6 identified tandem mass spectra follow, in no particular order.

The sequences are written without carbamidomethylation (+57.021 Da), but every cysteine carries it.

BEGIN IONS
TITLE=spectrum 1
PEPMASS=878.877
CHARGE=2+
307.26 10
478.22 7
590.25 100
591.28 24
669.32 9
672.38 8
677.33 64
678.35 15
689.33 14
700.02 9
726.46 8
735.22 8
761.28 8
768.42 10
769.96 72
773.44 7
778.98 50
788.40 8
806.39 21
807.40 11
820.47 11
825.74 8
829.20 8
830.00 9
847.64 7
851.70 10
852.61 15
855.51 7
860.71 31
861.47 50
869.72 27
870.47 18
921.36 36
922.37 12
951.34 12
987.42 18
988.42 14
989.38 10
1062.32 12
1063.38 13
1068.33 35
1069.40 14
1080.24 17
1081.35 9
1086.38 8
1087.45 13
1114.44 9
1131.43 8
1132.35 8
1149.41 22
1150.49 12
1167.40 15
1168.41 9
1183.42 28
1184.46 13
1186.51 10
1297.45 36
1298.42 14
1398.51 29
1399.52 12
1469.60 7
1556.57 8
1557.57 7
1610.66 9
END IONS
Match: VTSATNDFDESPWCK
Chance of being right: 99%
Other possibilities: none in contention
Share of listed intensity explained: 70%
Precursor neutral mass: 1755.739 Da
Ion assignments: 590.25 is y4 | 677.33 is y5 | 806.39 is y6 | 921.36 is y7 | 1068.33 is y8 | 1183.42 is y9 | 1297.45 is y10 | 1398.51 is y11 | 700.02 is y11²⁺ | 1469.60 is y12 | 735.22 is y12²⁺ | 1556.57 is y13 | 778.98 is y13²⁺ | 689.33 is b7 | 951.34 is b9 | 1167.40 is b11 | 1610.66 is b14 | 788.40 is y6-H2O | 726.46 is y12-H2O²⁺ | 769.96 is y13-H2O²⁺ | 820.47 is y14-H2O²⁺ | 672.38 is b7-NH3 | 1062.32 is b10-H2O | 1063.38 is b10-NH3 | 1149.41 is b11-H2O | 869.72 is precursor-H2O²⁺ | 591.28 is y4+i | 678.35 is y5+i | 807.40 is y6+i | 922.37 is y7+i | 1069.40 is y8+i | 1150.49 is b11-H2O+i | 1168.41 is b11+i | 1184.46 is y9+i | 1298.42 is y10+i | 1399.52 is y11+i | 1557.57 is y13+i

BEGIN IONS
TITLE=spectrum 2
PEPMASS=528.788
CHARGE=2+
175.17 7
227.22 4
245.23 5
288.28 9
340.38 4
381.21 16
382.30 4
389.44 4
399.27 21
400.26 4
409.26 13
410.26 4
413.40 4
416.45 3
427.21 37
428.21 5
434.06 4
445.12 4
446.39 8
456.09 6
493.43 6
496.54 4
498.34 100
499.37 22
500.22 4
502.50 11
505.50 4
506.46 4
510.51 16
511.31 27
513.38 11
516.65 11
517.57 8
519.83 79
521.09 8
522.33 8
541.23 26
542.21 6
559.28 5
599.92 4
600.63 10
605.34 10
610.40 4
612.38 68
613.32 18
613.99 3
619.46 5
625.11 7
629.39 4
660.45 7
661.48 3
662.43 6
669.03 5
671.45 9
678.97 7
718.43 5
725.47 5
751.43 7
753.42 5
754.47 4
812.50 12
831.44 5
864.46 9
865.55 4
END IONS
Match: EDSINPLLR
Chance of being right: 99%
Other possibilities: none in contention
Share of listed intensity explained: 55%
Precursor neutral mass: 1055.561 Da
Ion assignments: 175.17 is y1 | 288.28 is y2 | 498.34 is y4 | 612.38 is y5 | 725.47 is y6 | 812.50 is y7 | 245.23 is b2 | 445.12 is b4 | 559.28 is b5 | 427.21 is b4-H2O | 541.23 is b5-H2O | 751.43 is b7-H2O | 864.46 is b8-H2O | 519.83 is precursor-H2O²⁺ | 428.21 is b4-H2O+i | 499.37 is y4+i | 613.32 is y5+i

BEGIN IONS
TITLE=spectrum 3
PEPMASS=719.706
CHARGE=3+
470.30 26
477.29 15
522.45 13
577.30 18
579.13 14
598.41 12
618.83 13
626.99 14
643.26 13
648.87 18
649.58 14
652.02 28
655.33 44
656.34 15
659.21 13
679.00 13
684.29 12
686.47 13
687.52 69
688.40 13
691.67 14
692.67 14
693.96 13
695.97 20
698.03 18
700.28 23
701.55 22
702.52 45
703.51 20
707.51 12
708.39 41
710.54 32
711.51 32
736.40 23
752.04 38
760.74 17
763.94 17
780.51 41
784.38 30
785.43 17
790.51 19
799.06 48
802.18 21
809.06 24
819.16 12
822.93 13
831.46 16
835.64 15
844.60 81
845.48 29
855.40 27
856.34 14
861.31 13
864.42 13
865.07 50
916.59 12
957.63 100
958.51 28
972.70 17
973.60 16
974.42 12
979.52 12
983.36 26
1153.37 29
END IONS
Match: VLPGHDNQLSIQAEGGAPEPK
Chance of being right: 90%
Other possibilities: none in contention
Share of listed intensity explained: 39%
Precursor neutral mass: 2156.096 Da
Ion assignments: 470.30 is y4 | 598.41 is y6 | 655.33 is y7 | 784.38 is y8 | 855.40 is y9 | 648.87 is y13²⁺ | 861.31 is b8 | 652.02 is b12²⁺ | 687.52 is b13²⁺ | 752.04 is b14²⁺ | 780.51 is b15²⁺ | 809.06 is b16²⁺ | 844.60 is b17²⁺ | 957.63 is b19²⁺ | 656.34 is y7+i | 785.43 is y8+i | 856.34 is y9+i

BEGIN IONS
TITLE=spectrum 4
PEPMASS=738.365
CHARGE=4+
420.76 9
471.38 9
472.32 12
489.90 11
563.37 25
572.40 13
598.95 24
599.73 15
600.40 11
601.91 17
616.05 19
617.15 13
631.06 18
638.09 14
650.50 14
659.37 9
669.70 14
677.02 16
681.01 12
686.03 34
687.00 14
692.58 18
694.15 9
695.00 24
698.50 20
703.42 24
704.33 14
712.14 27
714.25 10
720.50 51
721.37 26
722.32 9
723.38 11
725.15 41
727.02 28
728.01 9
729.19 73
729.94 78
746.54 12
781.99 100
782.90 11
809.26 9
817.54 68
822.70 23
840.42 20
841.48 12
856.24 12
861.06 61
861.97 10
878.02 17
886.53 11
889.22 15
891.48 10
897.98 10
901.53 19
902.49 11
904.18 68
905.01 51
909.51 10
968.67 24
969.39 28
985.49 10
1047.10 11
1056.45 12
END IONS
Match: TSAKEPLLSSESSAADDIPDYAVVNKDK
Chance of being right: 90%
Other possibilities: none in contention
Share of listed intensity explained: 31%
Precursor neutral mass: 2949.431 Da
Ion assignments: 781.99 is y14²⁺ | 817.54 is y15²⁺ | 861.06 is y16²⁺ | 904.18 is y17²⁺ | 840.42 is b8 | 420.76 is b8²⁺ | 572.40 is b11²⁺ | 616.05 is b12²⁺ | 659.37 is b13²⁺ | 695.00 is b14²⁺ | 909.51 is b9-H2O | 686.03 is b14-H2O²⁺ | 841.48 is b8+i

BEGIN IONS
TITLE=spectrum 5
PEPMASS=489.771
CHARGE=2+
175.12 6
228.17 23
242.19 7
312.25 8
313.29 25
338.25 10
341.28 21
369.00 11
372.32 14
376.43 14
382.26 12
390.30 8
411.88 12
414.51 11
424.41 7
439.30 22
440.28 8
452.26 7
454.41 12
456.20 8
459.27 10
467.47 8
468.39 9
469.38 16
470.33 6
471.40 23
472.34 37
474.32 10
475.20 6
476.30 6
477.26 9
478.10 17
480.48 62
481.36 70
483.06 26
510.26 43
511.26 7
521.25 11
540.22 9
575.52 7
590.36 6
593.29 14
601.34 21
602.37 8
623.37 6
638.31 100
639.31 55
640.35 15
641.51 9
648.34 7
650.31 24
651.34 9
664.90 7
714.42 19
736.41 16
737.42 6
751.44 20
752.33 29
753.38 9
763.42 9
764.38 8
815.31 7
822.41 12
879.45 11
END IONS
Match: VGAIQATYR
Chance of being right: 99%
Other possibilities: none in contention
Share of listed intensity explained: 45%
Precursor neutral mass: 977.527 Da
Ion assignments: 175.12 is y1 | 338.25 is y2 | 439.30 is y3 | 510.26 is y4 | 638.31 is y5 | 751.44 is y6 | 376.43 is y6²⁺ | 822.41 is y7 | 411.88 is y7²⁺ | 879.45 is y8 | 228.17 is b3 | 341.28 is b4 | 469.38 is b5 | 452.26 is b5-NH3 | 623.37 is b7-H2O | 313.29 is a4 | 480.48 is precursor-H2O²⁺ | 470.33 is b5+i | 511.26 is y4+i | 639.31 is y5+i

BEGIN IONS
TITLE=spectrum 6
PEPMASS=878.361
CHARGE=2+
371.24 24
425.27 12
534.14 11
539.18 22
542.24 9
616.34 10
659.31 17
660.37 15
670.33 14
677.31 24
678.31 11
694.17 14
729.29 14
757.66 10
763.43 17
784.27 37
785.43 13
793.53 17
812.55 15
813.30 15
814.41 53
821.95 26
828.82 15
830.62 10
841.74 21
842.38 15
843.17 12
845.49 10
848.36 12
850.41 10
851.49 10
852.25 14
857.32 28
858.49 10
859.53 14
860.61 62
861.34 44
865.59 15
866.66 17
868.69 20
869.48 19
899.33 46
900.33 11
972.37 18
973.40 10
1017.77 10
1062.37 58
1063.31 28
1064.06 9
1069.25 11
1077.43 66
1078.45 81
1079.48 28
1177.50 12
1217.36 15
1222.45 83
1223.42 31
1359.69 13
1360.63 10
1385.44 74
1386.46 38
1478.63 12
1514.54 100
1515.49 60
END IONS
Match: IQEYCYDNMNFMK
Chance of being right: 99%
Other possibilities: none in contention
Share of listed intensity explained: 53%
Precursor neutral mass: 1754.707 Da
Ion assignments: 425.27 is y3 | 539.18 is y4 | 670.33 is y5 | 784.27 is y6 | 899.33 is y7 | 1062.37 is y8 | 1222.45 is y9 | 1385.44 is y10 | 1514.54 is y11 | 757.66 is y11²⁺ | 821.95 is y12²⁺ | 371.24 is b3 | 534.14 is b4 | 694.17 is b5 | 857.32 is b6 | 972.37 is b7 | 1217.36 is b9 | 1478.63 is b11 | 677.31 is b5-NH3 | 678.31 is b5-NH3+i | 785.43 is y6+i | 858.49 is b6+i | 900.33 is y7+i | 973.40 is b7+i | 1063.31 is y8+i | 1223.42 is y9+i | 1386.46 is y10+i | 1515.49 is y11+i

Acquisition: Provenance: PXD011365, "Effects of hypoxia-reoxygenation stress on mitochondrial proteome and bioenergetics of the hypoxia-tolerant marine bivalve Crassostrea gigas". The biological source of the sample is Magallana gigas. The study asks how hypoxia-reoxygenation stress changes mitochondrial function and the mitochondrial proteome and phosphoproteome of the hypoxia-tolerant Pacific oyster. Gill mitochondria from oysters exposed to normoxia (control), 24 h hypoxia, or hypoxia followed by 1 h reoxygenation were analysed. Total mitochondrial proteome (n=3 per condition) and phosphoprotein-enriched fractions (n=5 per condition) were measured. The digest was prepared with trypsin. Fragment m/z values are accurate only to about 0.5.